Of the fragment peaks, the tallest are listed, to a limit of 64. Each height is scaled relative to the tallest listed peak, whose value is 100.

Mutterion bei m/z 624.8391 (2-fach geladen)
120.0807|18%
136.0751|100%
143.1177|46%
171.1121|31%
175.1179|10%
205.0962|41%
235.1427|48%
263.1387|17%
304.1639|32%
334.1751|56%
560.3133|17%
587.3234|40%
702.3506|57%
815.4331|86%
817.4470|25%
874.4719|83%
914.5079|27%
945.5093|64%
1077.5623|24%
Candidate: FGVAGGSLASNIR (confident, 99%)
PTMs: none | Formula: C54H89N17O17 | Error: +1.1 ppm | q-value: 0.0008
Identified fragments:
120.0807|18% "imm F"
136.0751|100% "unassigned"
143.1177|46% "unassigned"
171.1121|31% "unassigned"
175.1179|10% "y1"
205.0962|41% "b2"
235.1427|48% "unassigned"
263.1387|17% "unassigned"
304.1639|32% "b3"
334.1751|56% "unassigned"
560.3133|17% "y5"
587.3234|40% "unassigned"
702.3506|57% "unassigned"
815.4331|86% "unassigned"
817.4470|25% "y8"
874.4719|83% "y9"
914.5079|27% "unassigned"
945.5093|64% "y10"
1077.5623|24% "unassigned"

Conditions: The sample comes from Pseudomonas putida KT2440. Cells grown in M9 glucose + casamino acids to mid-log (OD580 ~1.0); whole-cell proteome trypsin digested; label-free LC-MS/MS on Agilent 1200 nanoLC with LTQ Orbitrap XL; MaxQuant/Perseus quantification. Conditions of this sample: strain: PaW85 (KT2440 isogenic); material: whole cells; genotype: wild type; medium: M9 glucose + casamino acids; time: mid-log phase. Digestion protease: trypsin. Analysis was carried out on LTQ Orbitrap XL.